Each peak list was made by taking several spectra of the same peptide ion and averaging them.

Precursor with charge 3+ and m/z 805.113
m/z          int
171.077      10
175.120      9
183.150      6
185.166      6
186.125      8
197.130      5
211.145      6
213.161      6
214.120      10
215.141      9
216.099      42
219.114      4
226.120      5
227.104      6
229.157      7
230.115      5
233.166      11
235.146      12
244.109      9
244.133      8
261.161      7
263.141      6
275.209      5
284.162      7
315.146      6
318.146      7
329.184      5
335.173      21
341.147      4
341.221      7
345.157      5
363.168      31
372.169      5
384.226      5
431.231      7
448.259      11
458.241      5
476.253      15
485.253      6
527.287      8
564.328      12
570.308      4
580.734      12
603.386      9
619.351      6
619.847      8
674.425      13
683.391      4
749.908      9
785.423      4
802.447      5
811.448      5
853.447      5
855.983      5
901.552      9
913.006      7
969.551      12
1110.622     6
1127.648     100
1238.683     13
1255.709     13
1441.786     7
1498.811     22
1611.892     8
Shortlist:
1. SGAFILNVLGWQPENIASQLKK | 99%
Elemental formula: C111H177N29O31
Matched intensity: 78%
What each peak is:
internal VL-CO	185.166
internal NV-CO	186.125
internal VL	213.161
internal NV	214.120
b3	216.099
internal AF	219.114
internal QP	226.120
internal PE	227.104
internal FI-CO	233.166
internal GW	244.109
internal FI	261.161
y2	275.209
internal WQ	315.146
internal SQL	329.184
a4	335.173
internal PEN	341.147
internal ILN	341.221
b4-H2O	345.157
b4	363.168
internal GWQ	372.169
internal NVLG	384.226
a5	448.259
b5-H2O	458.241
b5	476.253
internal LGWQ	485.253
y10²⁺	564.328
y5	603.386
y11-H2O²⁺	619.351
y11-NH3²⁺	619.847
y6	674.425
y13²⁺	749.908
b8-NH3	785.423
b8	802.447
y15²⁺	855.983
y8	901.552
y16²⁺	913.006
y17²⁺	969.551
y10-NH3	1110.622
y10	1127.648
y11-NH3	1238.683
y11	1255.709
y12	1441.786
y13	1498.811
y14	1611.892

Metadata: The origin of the sample is Escherichia coli. Fragmentation | HCD.